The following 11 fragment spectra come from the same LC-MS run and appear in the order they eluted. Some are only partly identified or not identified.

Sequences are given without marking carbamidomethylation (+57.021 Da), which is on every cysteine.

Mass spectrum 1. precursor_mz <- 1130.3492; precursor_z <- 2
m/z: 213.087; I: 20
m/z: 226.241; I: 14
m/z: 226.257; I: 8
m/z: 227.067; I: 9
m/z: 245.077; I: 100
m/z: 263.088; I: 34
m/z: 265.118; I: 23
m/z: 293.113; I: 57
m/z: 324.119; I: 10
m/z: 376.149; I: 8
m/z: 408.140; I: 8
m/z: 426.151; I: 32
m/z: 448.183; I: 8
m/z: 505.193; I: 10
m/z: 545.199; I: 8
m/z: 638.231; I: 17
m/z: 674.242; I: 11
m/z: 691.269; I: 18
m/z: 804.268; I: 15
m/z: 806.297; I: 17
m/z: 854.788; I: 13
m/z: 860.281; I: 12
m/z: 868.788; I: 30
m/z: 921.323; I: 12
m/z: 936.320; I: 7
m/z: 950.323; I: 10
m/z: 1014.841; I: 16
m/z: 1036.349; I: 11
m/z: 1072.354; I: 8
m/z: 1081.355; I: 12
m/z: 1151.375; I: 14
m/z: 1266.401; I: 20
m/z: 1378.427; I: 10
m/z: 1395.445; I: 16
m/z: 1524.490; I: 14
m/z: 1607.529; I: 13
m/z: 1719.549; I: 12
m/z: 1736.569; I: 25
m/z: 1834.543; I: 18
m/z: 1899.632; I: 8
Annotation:
y2+ +ED 263.088
y3+ +Y 426.151
b4+ 448.183
b6+ +NE 691.269
b7+ +D 806.297
b8+ +D 921.323
b9+ +D 1036.349
b10+ +D 1151.375
b11+ +D 1266.401
b12+ +E 1395.445
b13+ +E 1524.490
b15+ +T[Phospho]E 1834.543
y2-H2O+ 245.077
y3-H2O+ 408.140
y5-H3PO4+ 638.231
b5-NH3+ 545.199
b6-NH3+ 674.242
b12-NH3+ 1378.427
b14-H3PO4+ 1607.529
b15-H3PO4+ 1736.569
b16-H3PO4+ 1899.632
parent-H3PO4++ 1081.355
int(EY-CO) 265.118
int(EY) 293.113
Proposed peptide: FGENNEDDDDDEET[Phospho]EYED (prob. 0.98)
Modified residues: phosphorylation on T14; Formula: C86H115N20O50P

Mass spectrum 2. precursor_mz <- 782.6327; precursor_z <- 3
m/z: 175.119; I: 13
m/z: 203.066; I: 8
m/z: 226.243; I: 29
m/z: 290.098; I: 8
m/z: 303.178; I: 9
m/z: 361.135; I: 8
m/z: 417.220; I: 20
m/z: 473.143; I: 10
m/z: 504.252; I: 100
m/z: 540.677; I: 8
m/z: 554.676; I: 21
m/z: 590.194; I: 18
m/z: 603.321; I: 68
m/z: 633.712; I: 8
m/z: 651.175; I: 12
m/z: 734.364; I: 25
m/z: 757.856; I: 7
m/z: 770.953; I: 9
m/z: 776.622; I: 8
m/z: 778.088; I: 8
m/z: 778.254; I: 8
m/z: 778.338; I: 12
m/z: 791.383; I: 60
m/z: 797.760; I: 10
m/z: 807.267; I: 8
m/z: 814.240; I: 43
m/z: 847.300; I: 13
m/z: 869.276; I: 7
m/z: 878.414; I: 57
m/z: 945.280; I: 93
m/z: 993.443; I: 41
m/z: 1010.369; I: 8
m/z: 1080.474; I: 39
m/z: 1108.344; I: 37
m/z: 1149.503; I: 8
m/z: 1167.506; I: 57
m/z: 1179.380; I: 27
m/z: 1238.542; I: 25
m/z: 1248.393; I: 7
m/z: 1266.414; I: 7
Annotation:
y1+ +R 175.119
y2+ +Q 303.178
y3+ +N 417.220
y4+ +S 504.252
y5+ +V 603.321
y6+ +M 734.364
y7+ +G 791.383
y8+ +S 878.414
y9+ +D 993.443
y10+ +S 1080.474
y11+ +S 1167.506
y12+ +A 1238.542
b6+ 651.175
b7+ +Y 814.240
b8+ +M 945.280
b8++ 473.143
b9+ +Y 1108.344
b9++ 554.676
b10+ +A 1179.380
b10++ 590.194
b11+ +S 1266.414
b11++ 633.712
b14++ +SDS 778.254
y11-H2O+ 1149.503
b8-H3PO4+ 847.300
b9-H3PO4+ 1010.369
b11-H2O+ 1248.393
b15-H2O++ 797.760
parent-H2O+++ 776.622
int(SD) 203.066
int(SSD) 290.098
int(ASSD) 361.135
Proposed peptide: SHS[Phospho]GSDYMYASSDSGMVSNQR (prob. 0.45) or SHSGS[Phospho]DYMYASSDSGMVSNQR (prob. 0.25) or S[Phospho]HSGSDYMYASSDSGMVSNQR (prob. 0.25)
The peaks do not settle the modification site.

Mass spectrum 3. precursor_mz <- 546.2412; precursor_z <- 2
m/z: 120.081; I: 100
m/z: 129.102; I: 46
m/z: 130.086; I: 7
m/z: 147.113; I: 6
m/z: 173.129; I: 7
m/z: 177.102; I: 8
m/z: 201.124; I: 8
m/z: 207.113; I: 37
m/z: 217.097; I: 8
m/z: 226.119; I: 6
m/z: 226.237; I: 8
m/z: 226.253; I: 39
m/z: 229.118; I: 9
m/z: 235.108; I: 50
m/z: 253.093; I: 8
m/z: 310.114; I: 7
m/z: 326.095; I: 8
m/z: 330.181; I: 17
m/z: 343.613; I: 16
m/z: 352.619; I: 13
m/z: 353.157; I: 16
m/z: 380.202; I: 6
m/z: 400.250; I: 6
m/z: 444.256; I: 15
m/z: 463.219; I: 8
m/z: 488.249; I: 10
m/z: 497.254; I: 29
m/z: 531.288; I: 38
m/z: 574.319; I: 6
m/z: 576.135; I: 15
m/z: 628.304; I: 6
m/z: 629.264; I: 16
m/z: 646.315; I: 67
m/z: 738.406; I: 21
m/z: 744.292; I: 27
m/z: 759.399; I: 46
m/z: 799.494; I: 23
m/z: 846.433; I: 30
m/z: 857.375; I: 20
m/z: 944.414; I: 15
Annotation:
y5+ 629.264
y6+ +D 744.292
y7+ +I 857.375
y8+ +S 944.414
b2+ +FS 235.108
b4+ +ID 463.219
y4-H3PO4+ 444.256
y5-H3PO4+ 531.288
y6-H3PO4+ 646.315
y7-H3PO4+ 759.399
y7-H3PO4++ 380.202
y8-H3PO4+ 846.433
b2-H2O+ 217.097
b3-H2O+ 330.181
a2+ 207.113
parent-H3PO4++ 497.254
int(SI-CO) 173.129
int(SI) 201.124
int(ID) 229.118
imm(F) 120.081
Proposed peptide: FSIDSSIS[Phospho]R (prob. 0.50) or FSIDSS[Phospho]ISR (prob. 0.45)
The peaks do not settle the modification site.

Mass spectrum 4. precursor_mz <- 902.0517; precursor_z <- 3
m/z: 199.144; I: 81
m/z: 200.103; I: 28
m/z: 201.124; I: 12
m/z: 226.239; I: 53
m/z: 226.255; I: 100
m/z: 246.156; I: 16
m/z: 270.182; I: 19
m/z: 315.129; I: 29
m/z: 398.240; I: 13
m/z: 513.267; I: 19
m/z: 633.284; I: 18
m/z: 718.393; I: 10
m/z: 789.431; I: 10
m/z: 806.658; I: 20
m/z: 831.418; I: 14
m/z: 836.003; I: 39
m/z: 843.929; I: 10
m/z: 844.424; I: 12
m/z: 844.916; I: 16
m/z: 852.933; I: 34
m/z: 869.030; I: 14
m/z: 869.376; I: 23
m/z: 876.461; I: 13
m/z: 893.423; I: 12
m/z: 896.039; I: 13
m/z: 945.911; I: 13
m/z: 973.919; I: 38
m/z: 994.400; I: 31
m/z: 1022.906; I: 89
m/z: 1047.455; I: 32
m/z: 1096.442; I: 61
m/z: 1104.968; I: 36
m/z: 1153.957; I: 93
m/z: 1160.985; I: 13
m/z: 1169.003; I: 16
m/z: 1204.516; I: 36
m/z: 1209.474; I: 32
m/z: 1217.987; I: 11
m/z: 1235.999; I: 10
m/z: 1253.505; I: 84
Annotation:
y2+ +AR 246.156
y17++ 994.400
y18++ +G 1022.906
y19++ +F 1096.442
y20++ +D 1153.957
y21++ +Q 1217.987
y22++ +A 1253.505
y22+++ 836.003
y23+++ +V 869.030
b2+ +VV 199.144
b3+ +A 270.182
b4+ +Q 398.240
b5+ +D 513.267
y18-H3PO4++ 973.919
y19-H3PO4++ 1047.455
y20-H3PO4++ 1104.968
y21-H3PO4++ 1169.003
y21-NH3++ 1209.474
y22-H3PO4++ 1204.516
parent-H2O+++ 896.039
int(AQ) 200.103
int(AQD) 315.129
Proposed peptide: VVAQDFGGEEALEESERDS[Phospho]NSEAR (prob. 0.35) or VVAQDFGGEEALEESERDSNS[Phospho]EAR (prob. 0.30) or VVAQDFGGEEALEES[Phospho]ERDSNSEAR (prob. 0.25)
The peaks do not settle the modification site.

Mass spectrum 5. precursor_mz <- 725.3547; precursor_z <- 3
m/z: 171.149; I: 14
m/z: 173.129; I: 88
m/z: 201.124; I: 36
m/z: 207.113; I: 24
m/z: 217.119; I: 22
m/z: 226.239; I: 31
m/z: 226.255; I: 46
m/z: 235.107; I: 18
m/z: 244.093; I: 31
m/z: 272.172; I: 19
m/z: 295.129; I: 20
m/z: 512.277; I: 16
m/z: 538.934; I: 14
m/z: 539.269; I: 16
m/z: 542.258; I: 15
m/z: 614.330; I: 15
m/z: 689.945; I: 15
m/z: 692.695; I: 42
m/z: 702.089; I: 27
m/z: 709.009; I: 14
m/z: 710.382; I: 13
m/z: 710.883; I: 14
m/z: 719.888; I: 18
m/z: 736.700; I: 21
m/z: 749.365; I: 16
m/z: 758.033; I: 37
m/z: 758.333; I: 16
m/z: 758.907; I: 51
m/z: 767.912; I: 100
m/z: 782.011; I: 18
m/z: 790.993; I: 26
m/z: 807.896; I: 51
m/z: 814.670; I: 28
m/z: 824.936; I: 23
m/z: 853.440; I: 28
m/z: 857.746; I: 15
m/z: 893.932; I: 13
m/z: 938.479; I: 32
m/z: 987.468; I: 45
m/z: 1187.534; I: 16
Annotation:
y2+ +PR 272.172
y14++ 807.896
y18++ 987.468
b2+ +SI 201.124
y13-H3PO4++ 710.382
y14-H3PO4++ 758.907
y18-H3PO4++ 938.479
b6-H2O+ 542.258
a2+ 173.129
parent-H3PO4+++ 692.695
y13-H3PO4++ M+1 710.883
Proposed peptide: SISTGNPPLSAS[Phospho]PSCPLRPR (prob. 0.35) or SISTGNPPLSASPS[Phospho]CPLRPR (prob. 0.10) or SISTGNPPLS[Phospho]ASPSCPLRPR (prob. 0.05) or SIS[Phospho]TGNPPLSASPSCPLRPR (prob. 0.05)
The peaks do not settle the modification site.

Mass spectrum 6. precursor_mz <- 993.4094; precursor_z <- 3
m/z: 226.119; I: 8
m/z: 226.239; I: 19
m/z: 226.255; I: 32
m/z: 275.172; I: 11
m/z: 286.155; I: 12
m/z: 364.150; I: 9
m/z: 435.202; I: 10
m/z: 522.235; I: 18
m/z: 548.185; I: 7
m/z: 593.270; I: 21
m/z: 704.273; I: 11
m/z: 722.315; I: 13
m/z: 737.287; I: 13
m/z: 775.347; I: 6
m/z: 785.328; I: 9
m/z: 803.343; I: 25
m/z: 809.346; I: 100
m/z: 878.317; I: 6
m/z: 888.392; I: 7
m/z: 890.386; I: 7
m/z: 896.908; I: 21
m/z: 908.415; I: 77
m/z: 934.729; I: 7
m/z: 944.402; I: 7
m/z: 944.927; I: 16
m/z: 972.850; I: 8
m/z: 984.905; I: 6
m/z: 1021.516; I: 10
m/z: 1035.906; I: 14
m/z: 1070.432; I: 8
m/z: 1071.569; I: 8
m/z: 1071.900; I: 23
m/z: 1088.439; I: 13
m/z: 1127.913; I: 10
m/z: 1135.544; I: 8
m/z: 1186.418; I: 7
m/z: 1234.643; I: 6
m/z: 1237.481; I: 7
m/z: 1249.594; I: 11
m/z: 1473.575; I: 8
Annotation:
y3+ +AGK 275.172
y4+ +C 435.202
y5+ +S 522.235
y6+ +A 593.270
y7+ +E 722.315
y8+ +S 809.346
y9+ +V 908.415
y11+ +NL 1135.544
y12+ +N 1249.594
y17++ 896.908
y20++ +SS[Phospho]E 1088.439
b7+ 704.273
b8+ +V 803.343
b9+ +S 890.386
b11+ +S[Phospho]E 1186.418
y15-NH3++ 775.347
y17-NH3++ 888.392
b3-H2O+ 226.119
b8-H2O+ 785.328
Proposed peptide: GVSTDEDVSS[Phospho]EPETSENNLVSEASCAGK (prob. 0.75) or GVSTDEDVS[Phospho]SEPETSENNLVSEASCAGK (prob. 0.20)
The peaks do not settle the modification site.

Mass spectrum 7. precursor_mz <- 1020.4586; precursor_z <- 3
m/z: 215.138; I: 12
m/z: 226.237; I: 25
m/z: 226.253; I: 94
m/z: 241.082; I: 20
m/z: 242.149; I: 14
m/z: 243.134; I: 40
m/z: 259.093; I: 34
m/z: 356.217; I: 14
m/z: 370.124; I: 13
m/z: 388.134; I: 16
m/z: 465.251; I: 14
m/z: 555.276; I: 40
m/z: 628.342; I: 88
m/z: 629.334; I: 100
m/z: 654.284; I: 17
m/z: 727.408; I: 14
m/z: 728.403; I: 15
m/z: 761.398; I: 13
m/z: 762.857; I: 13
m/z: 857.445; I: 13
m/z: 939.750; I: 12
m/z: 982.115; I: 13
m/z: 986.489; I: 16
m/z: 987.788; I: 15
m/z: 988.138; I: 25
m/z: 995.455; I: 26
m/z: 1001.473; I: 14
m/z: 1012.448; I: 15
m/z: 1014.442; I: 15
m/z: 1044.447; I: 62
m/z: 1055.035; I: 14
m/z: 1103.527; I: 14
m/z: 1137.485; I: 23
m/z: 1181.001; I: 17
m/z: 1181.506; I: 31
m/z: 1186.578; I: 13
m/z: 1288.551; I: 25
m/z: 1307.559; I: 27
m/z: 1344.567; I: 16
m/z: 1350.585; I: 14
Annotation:
y11+ 1186.578
y18++ 1044.447
y19++ +W 1137.485
y20++ +S 1181.001
y22++ +SQ 1288.551
y24+++ +LQ 939.750
b2+ +IE 243.134
b3+ +L 356.217
y18-H3PO4++ 995.455
y18-CH4SO++ 1012.448
a2+ 215.138
parent-H3PO4+++ 987.788
y20++ M+1 1181.506
Proposed peptide: IELQSQSWPM[Oxidation]QQSFS[Phospho]PEKENGQTGAR (prob. 0.75) or IELQSQSWPM[Oxidation]QQS[Phospho]FSPEKENGQTGAR (prob. 0.10)
The peaks do not settle the modification site.

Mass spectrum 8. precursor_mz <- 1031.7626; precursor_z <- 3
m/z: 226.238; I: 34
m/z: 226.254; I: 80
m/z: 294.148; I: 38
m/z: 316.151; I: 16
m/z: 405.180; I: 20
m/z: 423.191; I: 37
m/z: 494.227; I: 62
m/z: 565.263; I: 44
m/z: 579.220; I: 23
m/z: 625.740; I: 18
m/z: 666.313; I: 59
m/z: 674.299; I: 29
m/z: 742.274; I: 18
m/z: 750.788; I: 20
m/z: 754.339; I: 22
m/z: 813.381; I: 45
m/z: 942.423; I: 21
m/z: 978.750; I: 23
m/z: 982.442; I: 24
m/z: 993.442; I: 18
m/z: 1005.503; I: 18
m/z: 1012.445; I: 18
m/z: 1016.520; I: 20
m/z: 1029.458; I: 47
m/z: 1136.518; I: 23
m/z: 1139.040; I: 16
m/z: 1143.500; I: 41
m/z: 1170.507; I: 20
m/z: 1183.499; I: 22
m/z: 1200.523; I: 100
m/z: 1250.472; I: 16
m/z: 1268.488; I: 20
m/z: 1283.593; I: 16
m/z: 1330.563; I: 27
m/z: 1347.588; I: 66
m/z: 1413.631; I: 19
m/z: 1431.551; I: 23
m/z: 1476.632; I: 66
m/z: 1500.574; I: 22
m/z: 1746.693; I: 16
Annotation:
y2+ +M[Oxidation]K 294.148
y3+ +E 423.191
y4+ +A 494.227
y5+ +A 565.263
y6+ +T 666.313
y7+ +F 813.381
y8+ +E 942.423
y9+ +S 1029.458
y10+ +N 1143.500
y11+ +G 1200.523
y12+ +F 1347.588
y12++ 674.299
y13+ +E 1476.632
b5+ 579.220
b13+ 1268.488
b14+ +Y 1431.551
b17+ +SVE 1746.693
y3-H2O+ 405.180
y11-CH4SO+ 1136.518
y11-NH3+ 1183.499
y12-CH4SO+ 1283.593
y12-NH3+ 1330.563
b8-H3PO4+ 754.339
b13-H3PO4+ 1170.507
b13-H2O+ 1250.472
b15-H2O+ 1500.574
int(SVE) 316.151
Proposed peptide: VS[Phospho]PTNSGEGNSSAYSVEFGNSEFTAAEM[Oxidation]K (prob. 0.75) or VSPTNS[Phospho]GEGNSSAYSVEFGNSEFTAAEM[Oxidation]K (prob. 0.10) or VSPT[Phospho]NSGEGNSSAYSVEFGNSEFTAAEM[Oxidation]K (prob. 0.05)
The peaks do not settle the modification site.

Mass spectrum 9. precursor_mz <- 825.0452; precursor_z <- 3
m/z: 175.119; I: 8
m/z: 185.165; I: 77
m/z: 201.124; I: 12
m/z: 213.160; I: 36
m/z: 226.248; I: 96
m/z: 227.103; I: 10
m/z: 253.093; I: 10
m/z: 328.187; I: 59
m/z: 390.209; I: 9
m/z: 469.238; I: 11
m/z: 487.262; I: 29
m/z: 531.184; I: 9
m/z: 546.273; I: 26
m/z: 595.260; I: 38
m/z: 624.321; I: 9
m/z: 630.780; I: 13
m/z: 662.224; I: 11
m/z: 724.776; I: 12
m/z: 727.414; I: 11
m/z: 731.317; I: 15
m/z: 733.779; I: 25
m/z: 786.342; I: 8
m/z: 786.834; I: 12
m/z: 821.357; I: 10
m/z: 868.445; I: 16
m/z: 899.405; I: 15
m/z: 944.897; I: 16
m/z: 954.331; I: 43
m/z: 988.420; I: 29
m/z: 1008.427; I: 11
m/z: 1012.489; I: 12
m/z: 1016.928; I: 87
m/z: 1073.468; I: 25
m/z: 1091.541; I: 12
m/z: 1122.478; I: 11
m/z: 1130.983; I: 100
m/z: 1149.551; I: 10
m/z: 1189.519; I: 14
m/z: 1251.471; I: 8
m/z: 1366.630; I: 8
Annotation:
y1+ +R 175.119
y3+ +QS 390.209
y7+ 899.405
y8+ +L 1012.489
y9+ +H 1149.551
y15++ 944.897
y16++ +S 988.420
y17++ +G 1016.928
y18++ +L 1073.468
y19++ +D 1130.983
b2+ +VI 213.160
b3+ +D 328.187
b13++ 731.317
y19-NH3++ 1122.478
a2+ 185.165
int(DH) 253.093
Proposed peptide: VIDLGSSCFETDHLCSYVQSR (prob. 0.99)
Modified residues: only the fixed ones; Formula: C104H161N29O37S2

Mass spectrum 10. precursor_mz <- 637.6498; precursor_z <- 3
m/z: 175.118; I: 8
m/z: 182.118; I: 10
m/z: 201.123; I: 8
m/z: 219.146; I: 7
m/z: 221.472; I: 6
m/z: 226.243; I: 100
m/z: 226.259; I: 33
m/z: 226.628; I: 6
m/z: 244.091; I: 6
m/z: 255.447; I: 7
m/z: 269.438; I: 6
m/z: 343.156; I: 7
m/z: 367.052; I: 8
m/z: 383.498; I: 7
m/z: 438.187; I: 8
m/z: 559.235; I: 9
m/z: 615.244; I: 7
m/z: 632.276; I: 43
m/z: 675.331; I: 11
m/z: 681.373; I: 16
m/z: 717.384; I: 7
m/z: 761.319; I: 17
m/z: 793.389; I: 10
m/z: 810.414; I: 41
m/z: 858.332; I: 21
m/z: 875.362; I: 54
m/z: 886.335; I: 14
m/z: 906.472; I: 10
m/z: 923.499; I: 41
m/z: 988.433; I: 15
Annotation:
y1+ +R 175.118
y5+ 632.276
y6+ +E 761.319
y7+ +N 875.362
y7++ 438.187
b6+ 681.373
b7+ +E 810.414
b8+ +I 923.499
y5-NH3+ 615.244
y7-NH3+ 858.332
b7-NH3+ 793.389
b8-NH3+ 906.472
int(NE) 244.091
Proposed peptide: APWLNVEIINENDNNR (prob. 0.90)
Modified residues: none; Formula: C82H127N25O28

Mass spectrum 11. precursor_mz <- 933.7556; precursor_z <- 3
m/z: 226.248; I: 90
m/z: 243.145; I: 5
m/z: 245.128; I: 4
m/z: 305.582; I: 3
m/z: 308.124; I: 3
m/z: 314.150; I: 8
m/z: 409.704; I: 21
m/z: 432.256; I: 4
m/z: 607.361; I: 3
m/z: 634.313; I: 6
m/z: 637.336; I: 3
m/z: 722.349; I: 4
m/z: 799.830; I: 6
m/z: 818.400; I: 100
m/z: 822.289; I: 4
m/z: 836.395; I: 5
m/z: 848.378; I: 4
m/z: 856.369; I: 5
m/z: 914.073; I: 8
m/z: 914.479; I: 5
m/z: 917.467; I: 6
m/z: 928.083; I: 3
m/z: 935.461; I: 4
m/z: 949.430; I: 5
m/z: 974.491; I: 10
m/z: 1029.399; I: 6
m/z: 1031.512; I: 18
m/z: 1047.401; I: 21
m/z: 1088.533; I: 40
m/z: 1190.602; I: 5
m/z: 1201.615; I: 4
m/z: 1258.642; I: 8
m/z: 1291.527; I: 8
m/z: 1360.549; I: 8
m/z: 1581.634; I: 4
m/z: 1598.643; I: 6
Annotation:
y4+ 432.256
y6+ +SD 634.313
y8+ +PS 818.400
y8++ 409.704
y9+ +V 917.467
y10+ +G 974.491
y11+ +G 1031.512
y12+ +G 1088.533
y13+ +I 1201.615
y14+ +G 1258.642
b7+ 822.289
b10+ +GPA 1047.401
b12+ +PF 1291.527
b15+ +SYG 1598.643
b10-H3PO4+ 949.430
b10-H2O+ 1029.399
b13-H2O+ 1360.549
parent-NH3+++ 928.083
int(PF) 245.128
int(SYG) 308.124
Proposed peptide: S[Phospho]PTPETEGPAPFSYGIGGGVPSSDVSAR (prob. 0.65) or SPT[Phospho]PETEGPAPFSYGIGGGVPSSDVSAR (prob. 0.20)
The peaks do not settle the modification site.

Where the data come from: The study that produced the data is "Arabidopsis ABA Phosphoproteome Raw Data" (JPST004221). The material is from Arabidopsis thaliana. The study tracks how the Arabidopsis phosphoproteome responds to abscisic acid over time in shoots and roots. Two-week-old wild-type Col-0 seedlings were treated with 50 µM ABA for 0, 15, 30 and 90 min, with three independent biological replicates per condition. The sample was digested using trypsin. Run on Q Exactive, fragmented with HCD.